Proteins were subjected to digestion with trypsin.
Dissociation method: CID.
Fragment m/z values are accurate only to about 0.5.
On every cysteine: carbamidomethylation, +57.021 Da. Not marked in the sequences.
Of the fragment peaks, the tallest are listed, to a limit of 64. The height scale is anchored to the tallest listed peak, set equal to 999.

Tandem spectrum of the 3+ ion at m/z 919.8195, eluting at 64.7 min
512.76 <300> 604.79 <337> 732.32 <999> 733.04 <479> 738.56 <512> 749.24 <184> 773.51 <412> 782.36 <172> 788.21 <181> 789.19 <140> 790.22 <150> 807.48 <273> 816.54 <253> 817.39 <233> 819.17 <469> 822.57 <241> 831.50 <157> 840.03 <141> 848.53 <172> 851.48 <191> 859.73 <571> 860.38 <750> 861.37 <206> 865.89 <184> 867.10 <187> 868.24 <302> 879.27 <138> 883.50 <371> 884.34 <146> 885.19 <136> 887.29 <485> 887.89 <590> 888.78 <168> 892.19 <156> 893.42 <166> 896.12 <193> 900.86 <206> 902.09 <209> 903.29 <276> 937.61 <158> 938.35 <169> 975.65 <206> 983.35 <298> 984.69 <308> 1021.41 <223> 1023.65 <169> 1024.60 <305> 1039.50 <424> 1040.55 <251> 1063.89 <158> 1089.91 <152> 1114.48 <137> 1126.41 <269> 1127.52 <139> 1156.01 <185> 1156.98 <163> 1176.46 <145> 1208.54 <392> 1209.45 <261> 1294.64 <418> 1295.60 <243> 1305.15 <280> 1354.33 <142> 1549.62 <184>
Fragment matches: 1024.60 -> y(10); 512.76 -> y(10)++; 1208.54 -> y(12); 604.79 -> y(12)++; 732.32 -> y(15)++; 816.54 -> y(17)++; 860.38 -> y(18)++; 938.35 -> y(20)++; 782.36 -> b(8); 883.50 -> b(9); 1039.50 -> b(11); 1126.41 -> b(12); 1294.64 -> b(14); 1549.62 -> b(17); 1021.41 -> b(11)-H2O; 884.34 -> b(9) 13C; 1040.55 -> b(11) 13C; 1127.52 -> b(12) 13C; 1209.45 -> y(12) 13C; 1295.60 -> b(14) 13C
Best hit: QVEALGLATGVSPAPGTPSPPPAATVTDR [0.90]
Modified residues: none; Formula: C120H197N33O41; Cleavages seen: 7 of 28; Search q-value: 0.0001; Order not fixed by the main ion series: Q1-A8, G10-V11, P13-A14, P15-T17, P18-S19, P20-R29